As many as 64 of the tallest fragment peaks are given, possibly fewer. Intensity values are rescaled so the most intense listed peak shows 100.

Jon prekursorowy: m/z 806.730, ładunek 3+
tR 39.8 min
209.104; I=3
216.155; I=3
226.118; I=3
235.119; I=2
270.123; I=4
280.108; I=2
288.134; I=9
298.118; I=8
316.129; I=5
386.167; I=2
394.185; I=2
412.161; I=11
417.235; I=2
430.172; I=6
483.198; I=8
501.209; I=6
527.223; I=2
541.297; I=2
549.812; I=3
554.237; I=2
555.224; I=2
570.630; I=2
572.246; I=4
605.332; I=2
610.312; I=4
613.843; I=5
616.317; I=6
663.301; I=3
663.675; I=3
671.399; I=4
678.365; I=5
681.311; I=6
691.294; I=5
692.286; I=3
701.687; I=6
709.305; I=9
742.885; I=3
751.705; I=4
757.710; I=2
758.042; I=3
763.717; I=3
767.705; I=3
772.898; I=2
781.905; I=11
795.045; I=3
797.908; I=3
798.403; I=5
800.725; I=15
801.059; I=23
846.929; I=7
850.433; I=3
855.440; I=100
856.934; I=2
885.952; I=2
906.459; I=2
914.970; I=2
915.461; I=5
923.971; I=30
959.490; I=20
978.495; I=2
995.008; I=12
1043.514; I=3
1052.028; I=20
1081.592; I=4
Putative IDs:
1) EWNAAHPQEEQPQGQPIRRF (prob. 90%)
Monoisotopic mass: 2417.1625 Da | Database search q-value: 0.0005 | Organism: Hermetia illucens | Order not shown by the fragments: P7-Q8, P12-F20
Fragment ions: 549.812 y9^2+, 613.843 y10^2+, 678.365 y11^2+, 742.885 y12^2+, 855.440 y14^2+, 923.971 y15^2+, 959.490 y16^2+, 995.008 y17^2+, 663.675 y17^3+, 1052.028 y18^2+, 701.687 y18^3+, 763.717 y19^3+, 316.129 b2, 430.172 b3, 501.209 b4, 572.246 b5, 709.305 b6, 671.399 y5-NH3, 1081.592 y9-NH3, 541.297 y9-NH3^2+, 605.332 y10-NH3^2+, 797.908 y13-H2O^2+, 798.403 y13-NH3^2+, 846.929 y14-NH3^2+, 914.970 y15-H2O^2+, 915.461 y15-NH3^2+, 1043.514 y18-NH3^2+, 298.118 b2-H2O, 412.161 b3-H2O, 483.198 b4-H2O, 554.237 b5-H2O, 555.224 b5-NH3, 691.294 b6-H2O, 692.286 b6-NH3, 288.134 a2, 681.311 a6, 800.725 precursor-H2O^3+, 801.059 precursor-NH3^3+, 209.104 int. AH, 226.118 int. PQ, 235.119 int. HP, 394.185 int. NAAH

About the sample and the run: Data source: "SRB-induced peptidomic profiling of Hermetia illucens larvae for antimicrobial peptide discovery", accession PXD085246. Origin (species): Hermetia illucens. These peptides were analyzed without prior protease digestion. Measured on Q Exactive HF-X (HCD).